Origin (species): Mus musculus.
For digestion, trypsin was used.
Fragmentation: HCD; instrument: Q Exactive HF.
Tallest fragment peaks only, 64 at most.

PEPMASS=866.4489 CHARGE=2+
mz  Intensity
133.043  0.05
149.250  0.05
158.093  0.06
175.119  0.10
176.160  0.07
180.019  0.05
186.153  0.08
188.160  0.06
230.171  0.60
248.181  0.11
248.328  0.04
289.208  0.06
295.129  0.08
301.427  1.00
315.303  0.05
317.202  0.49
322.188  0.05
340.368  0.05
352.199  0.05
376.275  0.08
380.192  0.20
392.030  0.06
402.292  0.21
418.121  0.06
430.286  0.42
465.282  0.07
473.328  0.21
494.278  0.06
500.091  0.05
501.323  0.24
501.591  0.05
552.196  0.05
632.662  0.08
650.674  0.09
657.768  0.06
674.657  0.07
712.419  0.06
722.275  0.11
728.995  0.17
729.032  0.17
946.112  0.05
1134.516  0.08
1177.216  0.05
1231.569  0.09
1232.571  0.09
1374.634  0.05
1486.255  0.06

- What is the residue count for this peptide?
  A total of 14 residues.

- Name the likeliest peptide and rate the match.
  1. (tmt)-SLAPGGPALPC(cam)C(cam)FR (secure, 99%)

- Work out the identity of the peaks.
  175.12 y1, 322.19 y2, 1134.52 y10, 1231.57 y11, 317.20 b1, 430.29 b2, 501.32 b3, 712.42 b6, 158.09 y1-NH3, 722.28 y5-NH3, 289.21 a1, 402.29 a2, 473.33 a3, 380.19 internal PGGPA, 418.12 internal PC(cam)C(cam), 133.04 imm(C(cam)), 230.17 intact tag, 1232.57 y11 M+1

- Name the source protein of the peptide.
  Protein phosphatase Slingshot homolog 1 (Ssh1, Q76I79), residues 500 to 513.

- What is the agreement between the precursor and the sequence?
  Since the calculated m/z is 866.4472, the error works out to +1.9 ppm.

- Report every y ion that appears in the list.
  y1, y2, y10 and y11.

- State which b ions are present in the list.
  b1, b2, b3 and b6.